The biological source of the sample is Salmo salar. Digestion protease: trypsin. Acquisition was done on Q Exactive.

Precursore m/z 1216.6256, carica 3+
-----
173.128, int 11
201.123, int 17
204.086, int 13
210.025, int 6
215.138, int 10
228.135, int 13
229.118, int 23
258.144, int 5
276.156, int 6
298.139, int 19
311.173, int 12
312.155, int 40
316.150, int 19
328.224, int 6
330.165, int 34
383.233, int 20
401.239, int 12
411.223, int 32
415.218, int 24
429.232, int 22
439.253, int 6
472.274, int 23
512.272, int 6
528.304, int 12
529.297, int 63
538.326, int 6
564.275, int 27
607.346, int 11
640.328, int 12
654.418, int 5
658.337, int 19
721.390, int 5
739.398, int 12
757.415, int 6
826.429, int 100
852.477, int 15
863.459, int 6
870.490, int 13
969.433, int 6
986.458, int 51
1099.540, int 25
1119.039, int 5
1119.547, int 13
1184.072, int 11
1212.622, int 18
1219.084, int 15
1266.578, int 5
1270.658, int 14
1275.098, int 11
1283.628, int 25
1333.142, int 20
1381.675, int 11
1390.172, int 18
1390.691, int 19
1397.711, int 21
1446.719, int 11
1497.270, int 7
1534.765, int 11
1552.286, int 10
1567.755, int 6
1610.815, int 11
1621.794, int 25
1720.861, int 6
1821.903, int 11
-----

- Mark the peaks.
  276.156: y2 +EK
472.274: y4 +PV
529.297: y5 +G
658.337: y6 +E
826.429: y8 +PA
986.458: y9 +C(+57.02)
1099.540: y10 +L
1212.622: y11 +L
1397.711: y13 +NA
1534.765: y14 +H
1621.794: y15 +S
1720.861: y16 +V
1821.903: y17 +T
1119.039: y21^2
1219.084: y23^2 +AE
1333.142: y25^2 +VE
229.118: b2 +ID
330.165: b3 +T
429.232: b4 +V
528.304: b5 +V
757.415: b7 +QT
870.490: b8 +L
258.144: y2-H2O
512.272: y5-NH3
640.328: y6-H2O
969.433: y9-NH3
1275.098: y24-NH3^2
312.155: b3-H2O
411.223: b4-H2O
739.398: b7-H2O
852.477: b8-H2O
201.123: a2
401.239: a4
215.138: int. TL
228.135: int. VQ
298.139: int. PAE
316.150: int. DTV
328.224: int. TLL
415.218: int. DTVV
1119.547: y21^2 13C

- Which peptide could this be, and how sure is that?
  1) IDTVVQTLLVEAEGTQETVSHNALLC(+57.02)PAEGPVEK | near certain